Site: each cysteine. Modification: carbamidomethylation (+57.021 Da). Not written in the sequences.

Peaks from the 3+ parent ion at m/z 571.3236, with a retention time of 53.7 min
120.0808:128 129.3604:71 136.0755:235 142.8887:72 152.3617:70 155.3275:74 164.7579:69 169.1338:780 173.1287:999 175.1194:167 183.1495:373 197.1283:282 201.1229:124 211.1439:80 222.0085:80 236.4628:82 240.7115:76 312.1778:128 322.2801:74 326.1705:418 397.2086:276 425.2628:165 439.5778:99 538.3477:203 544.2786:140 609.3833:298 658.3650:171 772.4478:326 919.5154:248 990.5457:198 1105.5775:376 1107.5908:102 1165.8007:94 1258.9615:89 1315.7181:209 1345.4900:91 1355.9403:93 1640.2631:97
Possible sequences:
* SIPVPLDAFYALIHR, probability 0.99
PTMs: none | Formula: C82H126N20O20 | Theoretical neutral mass: 1710.9457 Da | Precursor mass error: +1.9 ppm | Order not fixed by the main ion series: S1-I2, P3-V4, P5-L6
Assignments:
175.1194,y1
312.1778,y2
425.2628,y3
538.3477,y4
609.3833,y5
772.4478,y6
919.5154,y7
990.5457,y8
1105.5775,y9
1315.7181,y11
658.3650,y11^2
201.1229,b2
173.1287,a2
169.1338,int. PV-28
183.1495,int. IP-28
197.1283,int. PV
211.1439,int. IP
326.1705,int. PLD
397.2086,int. PLDA
544.2786,int. PLDAF
120.0808,Imm-F
136.0755,Imm-Y

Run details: The digesting enzyme was trypsin. Measurements were performed with Q Exactive as the instrument.